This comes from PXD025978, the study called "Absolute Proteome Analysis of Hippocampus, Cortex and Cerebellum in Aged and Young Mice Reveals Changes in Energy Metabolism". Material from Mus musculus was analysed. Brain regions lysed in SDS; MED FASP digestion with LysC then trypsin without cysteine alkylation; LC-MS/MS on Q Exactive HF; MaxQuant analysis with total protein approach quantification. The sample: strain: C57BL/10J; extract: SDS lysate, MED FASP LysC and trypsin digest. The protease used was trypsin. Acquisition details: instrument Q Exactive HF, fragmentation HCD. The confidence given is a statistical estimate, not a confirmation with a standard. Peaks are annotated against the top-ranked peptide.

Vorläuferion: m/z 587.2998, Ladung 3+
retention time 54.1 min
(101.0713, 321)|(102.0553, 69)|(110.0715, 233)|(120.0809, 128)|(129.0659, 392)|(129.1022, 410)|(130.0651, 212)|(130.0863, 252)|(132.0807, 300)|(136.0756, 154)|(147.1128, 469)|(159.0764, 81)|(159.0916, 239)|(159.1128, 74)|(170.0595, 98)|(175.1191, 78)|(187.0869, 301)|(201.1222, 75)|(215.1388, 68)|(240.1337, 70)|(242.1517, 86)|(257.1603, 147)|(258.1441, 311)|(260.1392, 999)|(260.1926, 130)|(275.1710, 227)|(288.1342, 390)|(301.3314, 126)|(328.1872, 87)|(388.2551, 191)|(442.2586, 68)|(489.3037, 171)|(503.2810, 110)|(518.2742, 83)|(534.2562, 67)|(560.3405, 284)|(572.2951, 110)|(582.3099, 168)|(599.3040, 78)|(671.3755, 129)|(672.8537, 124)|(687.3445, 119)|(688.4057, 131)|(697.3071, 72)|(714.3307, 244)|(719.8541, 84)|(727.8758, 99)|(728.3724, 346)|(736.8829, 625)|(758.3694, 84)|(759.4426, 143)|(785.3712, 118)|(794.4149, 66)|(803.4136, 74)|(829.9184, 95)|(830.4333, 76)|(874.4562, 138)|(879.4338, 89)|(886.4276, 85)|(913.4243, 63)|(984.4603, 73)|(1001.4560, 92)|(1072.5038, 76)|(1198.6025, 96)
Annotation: 147.1128 (y1+ +K), 275.1710 (y2+ +Q), 388.2551 (y3+ +L), 489.3037 (y4+ +T), 560.3405 (y5+ +A), 688.4057 (y6+ +Q), 759.4426 (y7+ +A), 874.4562 (y8+ +D), 672.8537 (y11++ +RWQ), 736.8829 (y12++ +Q), 829.9184 (y13++ +W), 288.1342 (b2+ +TW), 572.2951 (b4+ +QR), 758.3694 (b5+ +W), 886.4276 (b6+ +Q), 1001.4560 (b7+ +D), 1072.5038 (b8+ +A), 129.1022 (y1-H2O+), 130.0863 (y1-NH3+), 257.1603 (y2-H2O+), 258.1441 (y2-NH3+), 671.3755 (y6-NH3+), 727.8758 (y12-H2O++), 728.3724 (y12-NH3++), 260.1392 (a2+), 215.1388 (internal-TL), 242.1517 (internal-LQ), 599.3040 (internal-QRWQ), 101.0713 (immonium Q), 159.0916 (immonium W)
What it could be: {"TWQRWQDAQATLQK": "high"}
Mods: none
Molecular formula: C78H118N24O23
Mass error: -1.5 ppm
Matched intensity: 62%
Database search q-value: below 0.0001
Source protein: Sorting nexin-1 (Snx1, Q9WV80)
Location: 416-429
Measured neutral mass: 1758.878 Da